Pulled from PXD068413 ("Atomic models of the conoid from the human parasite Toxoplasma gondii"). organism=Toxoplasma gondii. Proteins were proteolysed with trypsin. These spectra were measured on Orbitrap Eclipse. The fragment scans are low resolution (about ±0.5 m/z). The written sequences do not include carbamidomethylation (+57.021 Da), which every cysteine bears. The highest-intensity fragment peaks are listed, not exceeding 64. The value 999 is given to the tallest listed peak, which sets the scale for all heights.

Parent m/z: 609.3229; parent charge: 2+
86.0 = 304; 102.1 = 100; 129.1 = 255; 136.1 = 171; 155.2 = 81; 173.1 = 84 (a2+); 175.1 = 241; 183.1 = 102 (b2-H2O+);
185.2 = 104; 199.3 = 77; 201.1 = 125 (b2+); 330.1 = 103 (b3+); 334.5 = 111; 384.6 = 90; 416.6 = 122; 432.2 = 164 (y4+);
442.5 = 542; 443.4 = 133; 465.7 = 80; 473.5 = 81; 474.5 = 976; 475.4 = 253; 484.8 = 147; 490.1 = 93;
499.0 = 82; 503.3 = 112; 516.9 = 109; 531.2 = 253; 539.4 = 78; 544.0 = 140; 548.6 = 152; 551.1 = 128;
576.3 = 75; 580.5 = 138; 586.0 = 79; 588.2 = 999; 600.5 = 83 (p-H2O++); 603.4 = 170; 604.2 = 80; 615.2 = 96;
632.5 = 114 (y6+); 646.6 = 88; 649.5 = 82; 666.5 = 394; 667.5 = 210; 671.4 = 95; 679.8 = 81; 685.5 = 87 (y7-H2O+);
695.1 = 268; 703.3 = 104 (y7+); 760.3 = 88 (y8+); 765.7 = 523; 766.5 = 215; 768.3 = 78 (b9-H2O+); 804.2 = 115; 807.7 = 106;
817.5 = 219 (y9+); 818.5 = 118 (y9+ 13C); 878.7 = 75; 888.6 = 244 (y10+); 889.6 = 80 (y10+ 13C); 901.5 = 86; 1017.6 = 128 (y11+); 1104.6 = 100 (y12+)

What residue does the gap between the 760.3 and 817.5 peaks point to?
The gap amounts to 57.2; the matching residue is glycine (G) at residue mass 57.0.

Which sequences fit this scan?
LSEAGGASILDGK, almost certain

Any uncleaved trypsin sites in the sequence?
None were missed.

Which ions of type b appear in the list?
b2 and b3.